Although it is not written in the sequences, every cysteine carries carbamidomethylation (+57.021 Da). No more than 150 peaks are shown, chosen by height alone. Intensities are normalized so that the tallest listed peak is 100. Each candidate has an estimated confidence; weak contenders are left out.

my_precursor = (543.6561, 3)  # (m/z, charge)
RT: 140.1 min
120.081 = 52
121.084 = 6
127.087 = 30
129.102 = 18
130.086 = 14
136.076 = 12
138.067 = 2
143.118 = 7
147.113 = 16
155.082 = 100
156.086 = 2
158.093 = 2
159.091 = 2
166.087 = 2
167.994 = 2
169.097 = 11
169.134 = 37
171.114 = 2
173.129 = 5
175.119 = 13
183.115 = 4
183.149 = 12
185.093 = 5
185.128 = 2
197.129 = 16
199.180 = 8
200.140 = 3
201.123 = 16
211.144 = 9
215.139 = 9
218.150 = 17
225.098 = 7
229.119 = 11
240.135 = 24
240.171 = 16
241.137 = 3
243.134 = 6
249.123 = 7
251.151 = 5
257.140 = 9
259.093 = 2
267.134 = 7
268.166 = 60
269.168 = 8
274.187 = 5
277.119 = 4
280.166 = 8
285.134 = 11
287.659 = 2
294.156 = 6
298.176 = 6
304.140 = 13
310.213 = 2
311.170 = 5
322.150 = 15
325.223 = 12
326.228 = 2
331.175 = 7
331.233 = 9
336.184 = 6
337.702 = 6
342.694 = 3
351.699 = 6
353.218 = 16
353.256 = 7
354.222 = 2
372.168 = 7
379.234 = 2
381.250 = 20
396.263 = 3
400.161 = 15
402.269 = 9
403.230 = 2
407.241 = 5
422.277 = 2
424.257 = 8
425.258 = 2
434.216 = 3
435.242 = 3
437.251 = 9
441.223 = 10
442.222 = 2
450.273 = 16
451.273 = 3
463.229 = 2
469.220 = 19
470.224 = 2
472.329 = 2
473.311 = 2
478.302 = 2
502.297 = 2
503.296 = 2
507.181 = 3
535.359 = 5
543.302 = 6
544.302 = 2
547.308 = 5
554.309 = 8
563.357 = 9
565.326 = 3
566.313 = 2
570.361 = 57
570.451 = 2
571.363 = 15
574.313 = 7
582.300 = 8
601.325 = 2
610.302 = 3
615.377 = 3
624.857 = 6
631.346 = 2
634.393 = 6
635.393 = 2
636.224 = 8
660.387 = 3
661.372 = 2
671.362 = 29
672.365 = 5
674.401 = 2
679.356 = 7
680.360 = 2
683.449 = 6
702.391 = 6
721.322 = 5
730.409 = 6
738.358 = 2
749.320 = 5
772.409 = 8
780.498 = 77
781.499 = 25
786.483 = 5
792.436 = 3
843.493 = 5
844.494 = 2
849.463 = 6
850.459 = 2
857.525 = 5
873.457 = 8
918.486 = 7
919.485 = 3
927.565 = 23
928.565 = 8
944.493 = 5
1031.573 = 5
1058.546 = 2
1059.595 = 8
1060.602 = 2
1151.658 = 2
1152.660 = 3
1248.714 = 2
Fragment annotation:
147.113 y(1) +K
218.150 y(2) +A
331.233 y(3) +I
402.269 y(4) +A
473.311 y(5) +A
570.361 y(6) +P
683.449 y(7) +L
780.498 y(8) +P
927.565 y(9) +F
1151.658 y(11) +SH
1248.714 y(12) +P
624.857 y(12)^2
155.082 b(2) +(+26.02)-AG
268.166 b(3) +I
381.250 b(4) +L
478.302 b(5) +P
702.391 b(7) +SH
351.699 b(7)^2
849.463 b(8) +F
1059.595 b(10) +PL
129.102 y(1)-H2O
130.086 y(1)-NH3
200.140 y(2)-H2O
201.123 y(2)-NH3
342.694 b(7)-H2O^2
127.087 a(2)
240.171 a(3)
353.256 a(4)
674.401 a(7)
143.118 internal-GI-CO
169.097 internal-PA
171.114 internal-GI
183.149 internal-LP-CO
185.093 internal-PS
185.128 internal-AI
211.144 internal-LP
225.098 internal-SH
240.135 internal-PAA
257.140 internal-HF-CO
280.166 internal-LPS-H2O
285.134 internal-HF
298.176 internal-LPS
304.140 internal-PSH-H2O
322.150 internal-PSH
353.218 internal-LPAA
372.168 internal-SHF
379.234 internal-PLPA
424.257 internal-PAAIA
450.273 internal-PLPAA
469.220 internal-PSHF
563.357 internal-PLPAAI
679.356 internal-PSHFPL
120.081 F immonium
121.084 F immonium isotope
156.086 b(2) isotope
241.137 internal-PAA isotope
269.168 b(3) isotope
354.222 internal-LPAA isotope
425.258 internal-PAAIA isotope
451.273 internal-PLPAA isotope
470.224 internal-PSHF isotope
571.363 y(6) isotope
680.360 internal-PSHFPL isotope
781.499 y(8) isotope
850.459 b(8) isotope
928.565 y(9) isotope
1060.602 b(10) isotope
1152.660 y(11) isotope
Call: (+26.02)-AGILPSHFPLPAAIAK
Chance of being right: 85%
Modified residues: an acetaldehyde adduct on the N-terminus
Calculated mass: 1627.9450 Da
Cleavages seen: 13 of 15
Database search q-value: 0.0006
Protein: Ankyrin-2 (Ank2, Q8C8R3)
Neutral mass: 1627.946 Da

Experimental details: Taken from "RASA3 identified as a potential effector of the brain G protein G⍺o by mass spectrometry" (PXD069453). The biological material was derived from Mus musculus. Conditions of this sample: material: whole brain lysate immunoprecipitate; treatment: anti-Gαo IP, GTPγS; dose: 100 µM nucleotide; extract: gel plug in-gel tryptic digest. Proteolysis was carried out with trypsin. Which instrument and fragmentation? Q Exactive Plus and HCD.